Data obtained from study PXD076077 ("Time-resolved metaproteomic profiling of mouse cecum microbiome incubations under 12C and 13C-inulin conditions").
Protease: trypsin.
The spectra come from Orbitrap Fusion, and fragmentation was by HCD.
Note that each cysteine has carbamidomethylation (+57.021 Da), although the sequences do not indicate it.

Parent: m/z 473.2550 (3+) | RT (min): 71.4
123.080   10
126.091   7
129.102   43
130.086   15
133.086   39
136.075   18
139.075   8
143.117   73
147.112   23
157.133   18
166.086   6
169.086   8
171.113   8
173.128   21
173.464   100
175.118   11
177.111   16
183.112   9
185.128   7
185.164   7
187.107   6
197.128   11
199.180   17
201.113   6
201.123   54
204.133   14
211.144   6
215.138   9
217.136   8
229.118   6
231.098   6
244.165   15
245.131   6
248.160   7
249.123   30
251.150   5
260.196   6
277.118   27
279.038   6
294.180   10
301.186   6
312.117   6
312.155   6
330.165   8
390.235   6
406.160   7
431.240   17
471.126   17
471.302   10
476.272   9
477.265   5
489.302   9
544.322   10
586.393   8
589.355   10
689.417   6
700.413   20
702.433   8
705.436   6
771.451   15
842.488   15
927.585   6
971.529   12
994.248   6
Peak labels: y1 +K (147.112), y2 +F (294.180), y3 +H (431.240), y4 +L (544.322), y6 +GV (700.413), y7 +A (771.451), y8 +A (842.488), y9 +E (971.529), b2 +GI (171.113), y1-H2O (129.102), y1-NH3 (130.086), y9-H2O++ (477.265), a2 (143.117), internal-FEE (406.160)
Best candidate: GIFEEAAGVLHFK
Probability: 0.99
Alternative assignments: none
Mods: none
Chemical formula: C67H100N16O18
Calculated monoisotopic mass: 1416.7402 Da
Explained intensity: 29%
Cleavages seen: 9 of 12
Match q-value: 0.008